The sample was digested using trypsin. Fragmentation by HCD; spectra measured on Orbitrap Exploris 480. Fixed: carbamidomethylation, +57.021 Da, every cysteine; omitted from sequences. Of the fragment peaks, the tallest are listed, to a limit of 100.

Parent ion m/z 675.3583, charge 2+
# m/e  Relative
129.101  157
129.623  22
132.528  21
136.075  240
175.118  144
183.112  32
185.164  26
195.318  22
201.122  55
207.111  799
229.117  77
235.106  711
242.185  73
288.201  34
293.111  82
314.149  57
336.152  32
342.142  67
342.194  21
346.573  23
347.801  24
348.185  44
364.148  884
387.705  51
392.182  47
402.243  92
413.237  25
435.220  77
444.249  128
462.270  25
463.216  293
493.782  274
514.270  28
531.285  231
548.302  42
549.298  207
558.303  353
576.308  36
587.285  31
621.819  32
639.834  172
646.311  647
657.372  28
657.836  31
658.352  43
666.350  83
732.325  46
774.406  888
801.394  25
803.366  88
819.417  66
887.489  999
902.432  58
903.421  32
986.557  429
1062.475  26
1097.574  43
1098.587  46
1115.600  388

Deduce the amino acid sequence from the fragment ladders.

Precursor: m/z 675.3583; charge: 2+; neutral mass: 1348.702 Da.

Beginning at water plus a proton (19.018), read the y ions from the C-terminus:
y1 175.118: +156.100 = R
y2 288.201: +113.083 = L/I
y3 402.243: +114.042 = N
y4 531.285: +129.042 = E
y5 646.311: +115.026 = D
y6 774.406: +128.095 = K
y7 887.489: +113.083 = L/I
y8 986.557: +99.068 = V
y9 1115.600: +129.043 = E
Intact peptide (MH+) less the final y ion: 234.11 = maybe A + Y, or F + S, or H + P; order not shown

The b series goes from the N-terminus, and its starting value is a proton (1.007):
b2 235.106: +234.099 = maybe A + Y, or F + S, or H + P; order not shown
b3 364.148: +129.042 = E
b4 463.216: +99.068 = V
b? 819.417: +356.201 = a stretch of undetermined residues

Reading, N- to C-terminus: [234.099]EVLKDENLR (unresolved stretches are given as masses). L stands for leucine or isoleucine, which have the same mass.

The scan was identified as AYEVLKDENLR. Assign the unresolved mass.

234.099 = AY (calculated 234.100)
Total: 1348.699 Da calculated, 1348.702 Da from the precursor.

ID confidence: high, 99%
Explained peaks: 136.075 -> immonium Y, 175.118 -> y1+, 201.122 -> EV-CO internal, 207.111 -> a2+, 229.117 -> EV internal, 235.106 -> b2+, 242.185 -> LK internal, 288.201 -> y2+, 293.111 -> YE internal, 336.152 -> a3+, 364.148 -> b3+, 387.705 -> y6++, 392.182 -> YEV internal, 402.243 -> y3+, 435.220 -> a4+, 444.249 -> y7++, 463.216 -> b4+, 493.782 -> y8++, 531.285 -> y4+, 549.298 -> y9-H2O++, 558.303 -> y9++, 639.834 -> y10++, 646.311 -> y5+, 666.350 -> precursor-H2O++, 774.406 -> y6+, 819.417 -> b7+, 887.489 -> y7+, 986.557 -> y8+, 1115.600 -> y9+